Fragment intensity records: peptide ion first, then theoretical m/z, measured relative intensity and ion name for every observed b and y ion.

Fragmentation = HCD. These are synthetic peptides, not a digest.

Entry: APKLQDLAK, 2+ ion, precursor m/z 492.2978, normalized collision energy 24
> 147.113 15 (y1)
> 169.097 13 (b2)
> 218.150 7 (y2)
> 297.192 9 (b3)
> 331.234 18 (y3)
> 408.253 65 (y7^2)
> 410.276 8 (b4)
> 446.261 5 (y4)
> 456.779 100 (y8^2)
> 538.335 3 (b5)
> 574.320 15 (y5)
> 653.362 16 (b6)
> 687.404 40 (y6)
> 766.446 8 (b7)
> 815.499 36 (y7)
> 837.483 16 (b8)
> 912.551 4 (y8)

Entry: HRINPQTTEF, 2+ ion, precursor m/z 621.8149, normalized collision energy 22
> 166.086 5 (y1)
> 294.167 6 (b2)
> 295.129 5 (y2)
> 373.706 5 (b6^2)
> 396.177 7 (y3)
> 407.251 3 (b3)
> 424.230 10 (b7^2)
> 474.754 12 (b8^2)
> 497.224 6 (y4)
> 521.294 27 (b4)
> 539.275 100 (b9^2)
> 722.336 19 (y6)
> 746.406 19 (b6)
> 836.378 2 (y7)
> 847.453 17 (b7)
> 948.501 13 (b8)
> 949.463 6 (y8)
> 1077.544 6 (b9)

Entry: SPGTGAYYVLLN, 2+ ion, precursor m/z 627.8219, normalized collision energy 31
> 133.061 100 (y1)
> 246.145 51 (y2)
> 634.283 25 (b7)
> 797.346 67 (b8)
> 896.415 95 (b9)
> 1009.499 29 (b10)

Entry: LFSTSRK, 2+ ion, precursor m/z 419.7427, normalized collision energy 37
> 147.113 15 (y1)
> 246.150 3 (y4^2)
> 261.160 7 (b2)
> 289.666 3 (y5^2)
> 303.214 1 (y2)
> 363.201 10 (y6^2)
> 390.246 7 (y3)
> 491.294 23 (y4)
> 578.326 100 (y5)
> 725.394 34 (y6)